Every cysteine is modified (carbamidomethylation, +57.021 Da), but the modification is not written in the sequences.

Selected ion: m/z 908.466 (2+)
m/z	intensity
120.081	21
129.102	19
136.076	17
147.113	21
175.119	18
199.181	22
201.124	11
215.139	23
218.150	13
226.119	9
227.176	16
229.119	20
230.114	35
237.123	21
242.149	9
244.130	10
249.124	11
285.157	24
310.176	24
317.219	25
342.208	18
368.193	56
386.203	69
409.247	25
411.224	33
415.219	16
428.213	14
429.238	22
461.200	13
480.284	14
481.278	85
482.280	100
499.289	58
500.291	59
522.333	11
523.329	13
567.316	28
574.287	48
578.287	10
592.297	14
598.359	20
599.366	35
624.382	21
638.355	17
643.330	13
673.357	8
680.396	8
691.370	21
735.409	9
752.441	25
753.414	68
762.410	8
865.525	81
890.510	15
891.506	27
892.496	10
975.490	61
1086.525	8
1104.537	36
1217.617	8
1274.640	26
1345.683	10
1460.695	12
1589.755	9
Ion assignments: y1 +R (175.119); y8 (975.490); y9 +E (1104.537); y10 +I (1217.617); y11 +G (1274.640); y12 +A (1345.683); y13 +D (1460.695); y14 +E (1589.755); b2 +LL (227.176); y9-H2O (1086.525); a2 (199.181); imm. F (120.081)
Top candidate: LLEDAGIEPQFEEGIR
Assignment confidence: 99%
PTMs: none
Calculated mass: 1814.9050 Da
Share of listed intensity explained: 15%
Cleavages seen: 8 of 15
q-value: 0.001
Observed mass: 1814.917 Da

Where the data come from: Species: Sporothrix sp. EVs lyophilized, bead-lysed in 8 M urea, reduced (DTT), alkylated (iodoacetamide), trypsin-digested, stage-tip desalted; nanoLC C18 90-min gradient on Orbitrap Exploris 480, DDA with HCD. Peptides were generated by digestion with trypsin. Tandem mass spectra were obtained on Orbitrap Exploris 480 by means of HCD fragmentation.